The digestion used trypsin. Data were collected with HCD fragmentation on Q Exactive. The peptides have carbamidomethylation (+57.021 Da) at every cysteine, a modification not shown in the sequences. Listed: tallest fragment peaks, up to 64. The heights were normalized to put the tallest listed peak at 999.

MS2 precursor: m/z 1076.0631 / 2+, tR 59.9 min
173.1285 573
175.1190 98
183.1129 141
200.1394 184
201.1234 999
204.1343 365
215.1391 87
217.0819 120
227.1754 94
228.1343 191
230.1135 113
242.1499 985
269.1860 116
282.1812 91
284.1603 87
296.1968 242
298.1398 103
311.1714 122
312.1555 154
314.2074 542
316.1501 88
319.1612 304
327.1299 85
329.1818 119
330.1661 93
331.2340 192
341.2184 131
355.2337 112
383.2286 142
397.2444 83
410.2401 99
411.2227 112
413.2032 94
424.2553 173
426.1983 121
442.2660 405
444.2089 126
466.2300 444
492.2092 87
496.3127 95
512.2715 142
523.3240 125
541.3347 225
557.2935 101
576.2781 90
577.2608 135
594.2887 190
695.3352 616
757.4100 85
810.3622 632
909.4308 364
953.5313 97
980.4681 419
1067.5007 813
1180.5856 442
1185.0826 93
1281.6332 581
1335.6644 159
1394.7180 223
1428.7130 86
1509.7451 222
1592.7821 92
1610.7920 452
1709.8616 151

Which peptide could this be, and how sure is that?
SLLQVTDLTLSAVDTQFDGK
Confidence in the match: confident, 99%
Not ruled out: none

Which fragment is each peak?
204.1343 -> y2; 319.1612 -> y3; 466.2300 -> y4; 594.2887 -> y5; 695.3352 -> y6; 810.3622 -> y7; 909.4308 -> y8; 980.4681 -> y9; 1067.5007 -> y10; 1180.5856 -> y11; 1281.6332 -> y12; 1394.7180 -> y13; 1509.7451 -> y14; 1610.7920 -> y15; 1709.8616 -> y16; 201.1234 -> b2; 314.2074 -> b3; 442.2660 -> b4; 541.3347 -> b5; 757.4100 -> b7; 576.2781 -> y5-H2O; 577.2608 -> y5-NH3; 1592.7821 -> y15-H2O; 183.1129 -> b2-H2O; 296.1968 -> b3-H2O; 424.2553 -> b4-H2O; 523.3240 -> b5-H2O; 953.5313 -> b9-H2O; 173.1285 -> a2; 200.1394 -> int. QV-CO; 215.1391 -> int. LT; 217.0819 -> int. TD; 227.1754 -> int. LL; 228.1343 -> int. QV; 230.1135 -> int. TQ; 242.1499 -> int. LQ; 298.1398 -> int. VTD-H2O; 311.1714 -> int. QVT-H2O; 312.1555 -> int. TDL-H2O; 316.1501 -> int. VTD; 329.1818 -> int. QVT; 330.1661 -> int. TDL; 341.2184 -> int. LQV; 355.2337 -> int. LLQ; 444.2089 -> int. QVTD; 492.2092 -> int. DTQF

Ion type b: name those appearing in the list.
b2, b3, b4, b5 and b7.